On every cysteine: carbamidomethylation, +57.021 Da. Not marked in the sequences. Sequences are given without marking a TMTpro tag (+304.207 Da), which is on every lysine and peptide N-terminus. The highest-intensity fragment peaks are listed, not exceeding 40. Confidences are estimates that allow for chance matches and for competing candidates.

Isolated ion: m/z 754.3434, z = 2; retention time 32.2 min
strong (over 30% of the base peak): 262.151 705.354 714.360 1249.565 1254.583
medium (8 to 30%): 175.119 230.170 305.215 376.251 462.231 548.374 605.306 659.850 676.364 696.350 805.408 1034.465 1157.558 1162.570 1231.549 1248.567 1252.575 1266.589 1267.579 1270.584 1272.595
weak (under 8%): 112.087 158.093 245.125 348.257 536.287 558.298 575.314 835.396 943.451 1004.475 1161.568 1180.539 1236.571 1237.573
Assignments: 175.12 y1 +R; 262.15 y2 +S; 462.23 y4 +AE; 575.31 y5 +L; 676.36 y6 +T; 805.41 y7 +E; 376.25 b1 +A; 536.29 b2 +C; 158.09 y1-NH3; 245.13 y2-NH3; 1034.47 y9-H3PO4; 605.31 b3-H3PO4; 835.40 b5-H3PO4; 348.26 a1; 705.35 precursor-H3PO4 2+; 112.09 Imm-R-NH3; 305.22 whole tag
Proposed peptide: ACS(ph)ETLAESR
ID confidence: 99%
Modifications: phosphorylation on S3
Mass error: +0.8 ppm
Matched intensity: 43%
Cleavages seen: 8 of 9
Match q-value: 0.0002
Neutral mass: 1506.672 Da
Order not fixed by the main ion series: A7-E8

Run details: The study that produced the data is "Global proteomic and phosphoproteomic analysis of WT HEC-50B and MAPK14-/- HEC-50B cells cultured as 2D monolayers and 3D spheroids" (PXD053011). Material from Homo sapiens was analysed. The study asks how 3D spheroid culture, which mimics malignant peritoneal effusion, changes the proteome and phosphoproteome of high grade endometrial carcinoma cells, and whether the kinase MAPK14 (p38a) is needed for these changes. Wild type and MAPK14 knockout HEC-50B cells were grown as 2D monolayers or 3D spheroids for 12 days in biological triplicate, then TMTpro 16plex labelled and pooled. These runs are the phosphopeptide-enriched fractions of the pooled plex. Experimental condition: strain: HEC-50B; material: cells; time: 12 days culture; extract: phosphopeptides (Fe-NTA enrichment); mixed conditions: wild type and MAPK14 knockout, 2D monolayer and 3D spheroid; fraction: 3. The protease here was trypsin. Mass spectrometer: Orbitrap Exploris 480. Fragmentation method: HCD.